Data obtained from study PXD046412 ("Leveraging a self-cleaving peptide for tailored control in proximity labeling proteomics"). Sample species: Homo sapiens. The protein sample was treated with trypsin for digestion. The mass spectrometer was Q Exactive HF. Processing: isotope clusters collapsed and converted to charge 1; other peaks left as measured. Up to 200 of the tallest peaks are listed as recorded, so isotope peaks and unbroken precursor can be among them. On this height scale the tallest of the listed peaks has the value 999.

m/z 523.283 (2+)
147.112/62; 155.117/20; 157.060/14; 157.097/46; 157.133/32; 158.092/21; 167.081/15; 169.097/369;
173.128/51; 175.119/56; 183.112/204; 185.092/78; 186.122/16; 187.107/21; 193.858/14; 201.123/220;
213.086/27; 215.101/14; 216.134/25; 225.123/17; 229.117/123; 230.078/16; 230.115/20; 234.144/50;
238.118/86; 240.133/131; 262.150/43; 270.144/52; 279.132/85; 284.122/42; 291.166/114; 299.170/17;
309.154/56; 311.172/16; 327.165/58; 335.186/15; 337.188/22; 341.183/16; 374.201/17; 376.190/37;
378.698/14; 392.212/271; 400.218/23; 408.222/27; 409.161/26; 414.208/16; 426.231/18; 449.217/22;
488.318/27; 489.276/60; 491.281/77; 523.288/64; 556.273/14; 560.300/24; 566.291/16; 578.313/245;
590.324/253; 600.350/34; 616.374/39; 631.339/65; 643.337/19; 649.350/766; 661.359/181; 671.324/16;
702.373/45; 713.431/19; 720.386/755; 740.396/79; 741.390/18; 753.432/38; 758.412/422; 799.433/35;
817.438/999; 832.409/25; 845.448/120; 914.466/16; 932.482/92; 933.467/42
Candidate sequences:
  LDPAASVTGSK - 0.90
Modifications: none; Chemical formula: C44H76N12O17; Explained intensity: 63%; Bond coverage: 9 of 10; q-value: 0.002; Species: Homo sapiens; Order not shown by the fragments: L1-D2
Assigned peaks: y1 (147.11); PA internal (169.10); DP-CO internal (185.09); SV internal (187.11); a2 (201.12); DP internal (213.09); y2-H2O (216.13); b2 (229.12); y2 (234.14); PAA internal (240.13); DPA internal (284.12); y3 (291.17); PAAS internal (327.17); y4-H2O (374.20); y4 (392.21); y9-H2O++ (400.22); PAASV internal (426.23); y5 (491.28); y6-H2O (560.30); y6 (578.31); y7-H2O (631.34); y7 (649.35); y8-H2O (702.37); y8 (720.39); y9-H2O (799.43); y9 (817.44)